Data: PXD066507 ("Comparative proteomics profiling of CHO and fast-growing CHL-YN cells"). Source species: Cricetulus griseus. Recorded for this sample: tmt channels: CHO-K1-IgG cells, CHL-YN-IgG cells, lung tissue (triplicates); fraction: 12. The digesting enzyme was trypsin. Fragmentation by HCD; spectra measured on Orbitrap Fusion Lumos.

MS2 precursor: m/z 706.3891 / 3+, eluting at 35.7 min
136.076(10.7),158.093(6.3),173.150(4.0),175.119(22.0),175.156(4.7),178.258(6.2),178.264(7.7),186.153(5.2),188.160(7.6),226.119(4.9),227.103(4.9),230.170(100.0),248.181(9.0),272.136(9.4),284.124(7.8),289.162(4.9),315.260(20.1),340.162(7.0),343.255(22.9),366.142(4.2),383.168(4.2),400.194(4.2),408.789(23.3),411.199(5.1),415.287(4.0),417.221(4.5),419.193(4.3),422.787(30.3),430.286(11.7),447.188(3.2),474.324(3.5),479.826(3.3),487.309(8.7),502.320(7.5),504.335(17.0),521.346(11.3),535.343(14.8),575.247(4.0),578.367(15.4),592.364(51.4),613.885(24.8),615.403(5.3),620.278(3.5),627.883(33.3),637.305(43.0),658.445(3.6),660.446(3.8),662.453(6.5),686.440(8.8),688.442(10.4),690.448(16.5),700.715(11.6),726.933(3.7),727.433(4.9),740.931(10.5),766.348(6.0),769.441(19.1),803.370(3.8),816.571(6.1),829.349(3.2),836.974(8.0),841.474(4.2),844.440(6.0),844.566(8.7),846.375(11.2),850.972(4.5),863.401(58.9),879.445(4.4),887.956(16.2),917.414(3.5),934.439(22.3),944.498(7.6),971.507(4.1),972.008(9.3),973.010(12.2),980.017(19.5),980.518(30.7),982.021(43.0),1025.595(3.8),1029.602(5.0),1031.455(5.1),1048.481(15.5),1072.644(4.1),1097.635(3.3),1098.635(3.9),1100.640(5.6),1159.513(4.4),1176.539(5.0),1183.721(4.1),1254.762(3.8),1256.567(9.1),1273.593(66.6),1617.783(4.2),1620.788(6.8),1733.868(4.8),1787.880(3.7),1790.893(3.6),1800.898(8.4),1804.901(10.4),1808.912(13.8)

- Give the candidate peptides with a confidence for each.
  [TMT6plex]-LSGK[TMT6plex]PQNAPEGYQNR (0.99)

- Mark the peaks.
    136.08 imm(Y)
  158.09 y1-NH3
  175.12 y1
  226.12 internal PQ
  227.10 internal PE
  230.17 cleaved tag
  272.14 y2-NH3
  284.12 internal PEG
  289.16 y2
  315.26 a1
  340.16 internal PQN
  343.26 b1
  400.19 y3-NH3
  411.20 internal PQNA
  415.29 internal GK[TMT6plex]
  417.22 y3
  422.79 b4++
  430.29 b2
  447.19 internal PEGY
  487.31 b3
  502.32 internal SGK[TMT6plex]
  535.34 b6++
  575.25 internal PEGYQ
  592.36 b7++
  620.28 y5-NH3
  627.88 b8++
  637.31 y5
  700.72 prec-NH3+++
  740.93 b10++
  766.35 y6
  769.44 b11++
  816.57 a4
  844.44 y13++
  844.57 b4
  846.38 y7-NH3
  850.97 b12++
  863.40 y7
  879.45 y14-NH3++
  887.96 y14++
  917.41 y8-NH3
  934.44 y8
  1031.46 y9-NH3
  1048.48 y9
  1159.51 y10-NH3
  1176.54 y10
  1183.72 b7
  1254.76 b8
  1256.57 y11-NH3
  1273.59 y11

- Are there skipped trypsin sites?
  No.

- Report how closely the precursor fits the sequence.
  Calculated m/z: 706.3883; error: +1.1 ppm.

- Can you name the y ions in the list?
  y1, y2, y3, y5, y6, y7, y8, y9, y10, y11, y13 and y14.

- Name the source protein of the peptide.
  Cell division cycle protein 20 homolog (Cdc20, G3HFH2), residues 133 to 147.